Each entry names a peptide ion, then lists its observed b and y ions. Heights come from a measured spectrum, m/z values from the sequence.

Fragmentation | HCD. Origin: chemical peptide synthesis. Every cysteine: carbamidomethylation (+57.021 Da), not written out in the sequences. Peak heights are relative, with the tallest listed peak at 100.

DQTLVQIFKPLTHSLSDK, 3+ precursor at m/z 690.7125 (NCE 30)
147.11 (16) (y1),
244.09 (67) (b2),
345.14 (23) (b3),
499.27 (15) (y9^2),
549.29 (10) (y5),
563.32 (13) (y10^2),
636.85 (6) (y11^2),
686.35 (11) (y6),
693.39 (20) (y12^2),
757.42 (50) (y13^2),
806.96 (67) (y14^2),
863.50 (42) (y15^2),
905.00 (7) (b16^2),
914.02 (100) (y16^2),
997.53 (53) (y9),
1272.69 (15) (y11)

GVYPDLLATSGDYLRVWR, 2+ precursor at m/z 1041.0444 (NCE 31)
157.10 (2) (b2),
175.12 (28) (y1),
320.16 (7) (b3),
361.20 (6) (y2),
460.27 (6) (y3),
532.24 (1) (b5),
576.30 (1) (y9^2),
616.37 (1) (y4),
626.83 (3) (y10^2),
645.32 (8) (b6),
662.34 (4) (y11^2),
718.89 (6) (y12^2),
729.45 (1) (y5),
758.41 (9) (b7),
775.43 (100) (y13^2),
829.45 (6) (b8),
832.94 (1) (y14^2),
860.95 (3) (b16^2),
881.47 (44) (y15^2),
892.52 (49) (y6),
930.49 (3) (b9),
963.00 (16) (y16^2),
1007.54 (1) (y7),
1017.53 (1) (b10),
1064.56 (2) (y8),
1151.60 (3) (y9),
1189.57 (6) (b12),
1252.64 (5) (y10),
1323.68 (6) (y11),
1436.76 (3) (y12)

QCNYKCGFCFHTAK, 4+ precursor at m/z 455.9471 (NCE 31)
147.11 (88) (y1),
218.15 (32) (y2),
228.63 (14) (y4^2),
289.10 (13) (b2),
302.17 (8) (y5^2),
319.20 (77) (y3),
376.50 (14) (y9^3),
382.18 (45) (y6^2),
403.14 (5) (b3),
419.20 (27) (y10^3),
473.55 (26) (y11^3),
484.23 (43) (y8^2),
511.56 (15) (y12^3),
558.89 (11) (b13^3),
564.24 (100) (y9^2),
564.91 (7) (y13^3),
566.20 (4) (b4),
628.29 (43) (y10^2),
694.30 (9) (b5),
709.82 (17) (y11^2),
763.36 (69) (y6),
766.84 (4) (y12^2),
910.42 (17) (y7),
967.45 (22) (y8),
1127.48 (9) (y9)

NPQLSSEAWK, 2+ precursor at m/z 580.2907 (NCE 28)
147.11 (16) (y1),
212.10 (6) (b2),
333.19 (12) (y2),
340.16 (16) (b3),
354.17 (2) (y6^2),
404.23 (10) (y3),
453.25 (6) (b4),
523.27 (100) (y9^2),
533.27 (9) (y4),
620.30 (26) (y5),
707.34 (53) (y6),
820.42 (57) (y7),
827.39 (2) (b8),
948.48 (20) (y8)

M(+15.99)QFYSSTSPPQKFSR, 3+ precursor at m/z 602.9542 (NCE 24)
175.12 (1) (y1),
276.10 (30) (b2),
381.72 (1) (y6^2),
409.22 (1) (y3),
423.17 (20) (b3),
430.24 (34) (y7^2),
473.76 (8) (y8^2),
524.28 (7) (y9^2),
537.31 (1) (y4),
567.80 (17) (y10^2),
586.23 (4) (b4),
611.31 (47) (y11^2),
673.27 (2) (b5),
692.85 (69) (y12^2),
762.43 (8) (y6),
766.38 (100) (y13^2),
830.41 (11) (y14^2),
859.48 (12) (y7),
946.51 (4) (y8),
948.38 (1) (b8),
1047.56 (1) (y9),
1134.59 (1) (y10),
1221.62 (1) (y11)

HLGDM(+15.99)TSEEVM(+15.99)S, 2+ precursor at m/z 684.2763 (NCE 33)
106.05 (10) (y1),
251.15 (20) (b2),
253.09 (81) (y2),
308.17 (2) (b3),
336.14 (2) (b6^2),
352.15 (14) (y3),
379.66 (3) (b7^2),
423.20 (11) (b4),
444.18 (6) (b8^2),
508.70 (11) (b9^2),
558.24 (3) (b10^2),
570.23 (10) (b5),
671.28 (17) (b6),
758.31 (15) (b7),
887.36 (31) (b8),
1016.40 (100) (b9),
1115.47 (50) (b10)

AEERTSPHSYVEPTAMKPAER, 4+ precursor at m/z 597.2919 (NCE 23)
175.12 (9) (y1),
201.09 (6) (b2),
236.63 (4) (y4^2),
300.68 (7) (y5^2),
366.20 (6) (y6^2),
377.19 (5) (y10^3),
386.19 (5) (b7^2),
401.72 (6) (y7^2),
454.71 (50) (b8^2),
472.25 (100) (y4),
498.23 (30) (b9^2),
500.77 (33) (y9^2),
565.29 (19) (y10^2),
571.62 (7) (y15^3),
579.76 (11) (b10^2),
600.35 (11) (y5),
614.82 (18) (y11^2),
629.30 (11) (b11^2),
638.97 (6) (b17^3),
671.32 (4) (b18^3),
674.31 (10) (b6),
693.82 (49) (b12^2),
696.35 (37) (y12^2),
729.36 (5) (y19^3),
731.39 (12) (y6),
738.02 (8) (b20^3),
739.87 (68) (y13^2),
771.36 (5) (b7),
772.37 (9) (y20^3),
792.87 (13) (b14^2),
828.39 (33) (b15^2),
893.91 (43) (b16^2)

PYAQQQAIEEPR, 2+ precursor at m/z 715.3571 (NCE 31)
175.12 (15) (y1),
261.12 (78) (b2),
272.17 (100) (y2),
332.16 (58) (b3),
401.21 (30) (y3),
460.22 (37) (b4),
530.26 (41) (y4),
549.78 (6) (y9^2),
585.30 (8) (y10^2),
588.28 (19) (b5),
643.34 (37) (y5),
666.83 (12) (y11^2),
714.38 (54) (y6),
716.34 (31) (b6),
787.37 (12) (b7),
842.44 (51) (y7),
900.46 (12) (b8),
970.50 (64) (y8),
1029.50 (9) (b9),
1098.55 (42) (y9),
1158.54 (13) (b10),
1169.59 (70) (y10),
1332.65 (19) (y11)

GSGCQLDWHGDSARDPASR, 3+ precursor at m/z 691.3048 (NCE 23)
145.06 (3) (b2),
175.12 (4) (y1),
362.11 (13) (b4),
430.24 (100) (y4),
487.74 (3) (y9^2),
490.17 (9) (b5),
516.25 (38) (y10^2),
584.78 (36) (y11^2),
603.26 (12) (b6),
677.82 (68) (y12^2),
718.28 (15) (b7),
735.33 (80) (y13^2),
791.87 (50) (y14^2),
821.84 (58) (b15^2),
855.90 (34) (y15^2),
904.36 (5) (b8),
935.92 (4) (y16^2),
949.40 (3) (b18^2),
964.43 (5) (y17^2),
1041.42 (8) (b9),
1213.47 (9) (b11)